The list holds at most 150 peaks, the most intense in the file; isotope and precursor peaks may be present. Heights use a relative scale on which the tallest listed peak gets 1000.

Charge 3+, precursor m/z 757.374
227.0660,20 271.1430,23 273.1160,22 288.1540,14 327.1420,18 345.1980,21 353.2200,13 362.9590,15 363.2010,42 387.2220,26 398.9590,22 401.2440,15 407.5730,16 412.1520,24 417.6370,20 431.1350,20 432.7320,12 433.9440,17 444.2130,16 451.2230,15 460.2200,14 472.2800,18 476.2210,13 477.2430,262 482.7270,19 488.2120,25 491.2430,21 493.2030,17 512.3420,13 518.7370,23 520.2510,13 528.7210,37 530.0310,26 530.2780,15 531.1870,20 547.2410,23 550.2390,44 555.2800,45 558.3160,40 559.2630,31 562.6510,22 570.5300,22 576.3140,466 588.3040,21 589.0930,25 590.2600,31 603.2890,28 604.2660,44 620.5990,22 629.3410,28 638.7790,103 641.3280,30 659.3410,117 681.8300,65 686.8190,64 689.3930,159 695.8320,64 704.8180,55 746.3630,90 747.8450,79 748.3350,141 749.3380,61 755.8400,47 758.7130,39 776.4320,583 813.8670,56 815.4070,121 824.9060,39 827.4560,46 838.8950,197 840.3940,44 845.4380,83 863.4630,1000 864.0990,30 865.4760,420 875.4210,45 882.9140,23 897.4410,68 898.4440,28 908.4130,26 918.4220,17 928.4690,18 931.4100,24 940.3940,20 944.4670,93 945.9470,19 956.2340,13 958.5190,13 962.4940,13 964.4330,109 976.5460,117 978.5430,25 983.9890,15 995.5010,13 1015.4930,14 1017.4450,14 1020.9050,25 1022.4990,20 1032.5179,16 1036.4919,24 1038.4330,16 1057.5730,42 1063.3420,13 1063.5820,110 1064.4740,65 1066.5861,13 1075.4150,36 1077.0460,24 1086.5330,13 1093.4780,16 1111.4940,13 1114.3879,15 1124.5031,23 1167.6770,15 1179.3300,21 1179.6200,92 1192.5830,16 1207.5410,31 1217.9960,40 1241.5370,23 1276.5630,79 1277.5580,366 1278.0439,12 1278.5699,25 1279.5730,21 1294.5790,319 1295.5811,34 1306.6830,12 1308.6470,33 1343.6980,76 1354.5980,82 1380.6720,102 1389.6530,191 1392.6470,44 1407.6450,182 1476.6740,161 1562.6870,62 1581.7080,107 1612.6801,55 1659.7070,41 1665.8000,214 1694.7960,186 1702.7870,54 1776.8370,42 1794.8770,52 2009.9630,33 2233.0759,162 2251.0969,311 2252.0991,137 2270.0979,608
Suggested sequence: DKGSSALSSMQDSISSLVNSTR
Conf.: firm
PTMs: none; Chemical formula: C90H156N28O38S; Cleavages seen: 11 of 21; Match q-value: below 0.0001; Observed mass: 2269.100 Da; Order not fixed by the main ion series: D1-L7, S9-M10, Q11-D12, S20-R22
What each peak is: [(863.4630, "y8"), (2270.0979, "precursor"), (776.4320, "y7"), (576.3140, "y5"), (1277.5580, "b13-NH3"), (1294.5790, "b13"), (477.2430, "y4"), (838.8950, "b17-H2O(2+)"), (1389.6530, "b14-H2O"), (1694.7960, "b17"), (1407.6450, "b14"), (1476.6740, "b15-H2O"), (689.3930, "y6"), (815.4070, "b9-H2O"), (976.5460, "y9"), (659.3410, "b7"), (1063.5820, "y10"), (964.4330, "b10"), (1581.7080, "b16"), (638.7790, "b13-H2O(2+)"), (746.3630, "b8"), (845.4380, "y8-H2O"), (747.8450, "b15(2+)"), (1276.5630, "b13-H2O"), (897.4410, "b18(2+)"), (604.2660, "b12(2+)"), (1776.8370, "b18-NH3"), (363.2010, "y3"), (1295.5811, "b13 isotope"), (2009.9630, "y20-NH3"), (1207.5410, "b12"), (641.3280, "b7-H2O"), (1278.5699, "b13-NH3 isotope"), (345.1980, "y6(2+)"), (1279.5730, "b13-NH3 2nd isotope"), (945.9470, "b19-NH3(2+)"), (482.7270, "b10(2+)"), (444.2130, "internal QDSI"), (401.2440, "internal ISSL"), (460.2200, "y4-NH3"), (958.5190, "y9-H2O"), (1306.6830, "y12")]

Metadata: The sample was taken from Phytophthora nicotianae. The study asks which membrane proteins of Phytophthora parasitica zoospores could mediate environmental sensing, and whether they are polarized between flagella and cell body. Flagella and cell bodies were separated by vortexing, enriched for membrane proteins, gel-fractionated into bands and analysed by label-free LC-MS/MS in four biological replicates per fraction. Experimental condition: material: zoospore flagella membrane fraction; time: zoospore stage; medium: V8 liquid medium, then 2% water agar for 7 days, zoospores released in water; extract: membrane-enriched (Mem-PER), SDS-PAGE gel band in-gel tryptic digest. Proteolytic enzyme: trypsin. Instrument = timsTOF Pro.